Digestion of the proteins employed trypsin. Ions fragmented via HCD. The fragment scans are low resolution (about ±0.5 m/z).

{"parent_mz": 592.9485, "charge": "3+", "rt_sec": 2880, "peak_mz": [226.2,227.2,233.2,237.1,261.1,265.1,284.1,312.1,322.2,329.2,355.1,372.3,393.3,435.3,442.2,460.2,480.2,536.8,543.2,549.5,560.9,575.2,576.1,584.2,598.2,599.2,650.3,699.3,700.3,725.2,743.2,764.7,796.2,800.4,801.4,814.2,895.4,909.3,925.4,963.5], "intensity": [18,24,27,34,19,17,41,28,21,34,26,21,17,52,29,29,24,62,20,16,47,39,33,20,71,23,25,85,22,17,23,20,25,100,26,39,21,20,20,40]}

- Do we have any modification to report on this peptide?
  No modification to report.

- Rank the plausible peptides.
  QAEMPEGAYTTYLFR - 99%

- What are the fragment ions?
  y6: 800.4
y5: 699.3
y4: 598.2
y3: 435.3
y7: 963.5
b8: 814.2
b3: 329.2
b4-H2O: 442.2
b4: 460.2
b3-NH3: 312.1
y6 M+1: 801.4
y11-H2O++: 650.3
b8-H2O: 796.2
b9-H2O++: 480.2
y4 M+1: 599.2
b7: 743.2
y5 M+1: 700.3
y2: 322.2
b7++: 372.3
y12++ or b7-H2O: 725.2